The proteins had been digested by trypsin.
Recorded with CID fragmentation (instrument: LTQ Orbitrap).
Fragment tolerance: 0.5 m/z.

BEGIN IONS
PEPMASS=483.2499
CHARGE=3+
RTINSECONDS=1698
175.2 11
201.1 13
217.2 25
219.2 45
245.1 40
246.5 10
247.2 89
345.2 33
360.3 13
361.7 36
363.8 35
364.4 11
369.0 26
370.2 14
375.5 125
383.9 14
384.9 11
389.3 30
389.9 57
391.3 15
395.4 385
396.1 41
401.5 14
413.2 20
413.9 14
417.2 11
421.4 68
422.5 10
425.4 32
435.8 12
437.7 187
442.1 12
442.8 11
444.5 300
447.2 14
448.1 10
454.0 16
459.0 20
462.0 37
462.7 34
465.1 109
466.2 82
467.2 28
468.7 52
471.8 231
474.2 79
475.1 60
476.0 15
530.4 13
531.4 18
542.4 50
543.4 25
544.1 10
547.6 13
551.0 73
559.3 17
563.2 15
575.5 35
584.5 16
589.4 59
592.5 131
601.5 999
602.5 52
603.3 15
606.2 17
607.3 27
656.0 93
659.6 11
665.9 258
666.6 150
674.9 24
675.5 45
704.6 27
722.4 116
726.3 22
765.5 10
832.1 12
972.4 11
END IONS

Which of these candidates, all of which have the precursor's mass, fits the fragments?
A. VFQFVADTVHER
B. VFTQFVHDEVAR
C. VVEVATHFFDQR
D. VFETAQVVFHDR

(B)
Matching b and y ions: 6 for A, 15 for B, 6 for C and 4 for D.

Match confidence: 99%
Interpreted peaks: 219.2 is a2, 247.2 is b2, 345.2 is y3, 363.8 is y6(2+), 395.4 is y10-H2O(3+), 444.5 is y11-H2O(3+), 474.2 is y4, 551.0 is y9(2+), 589.4 is y5, 592.5 is y10-H2O(2+), 601.5 is y10(2+), 665.9 is y11-H2O(2+), 674.9 is y11(2+), 722.4 is b6, 726.3 is y6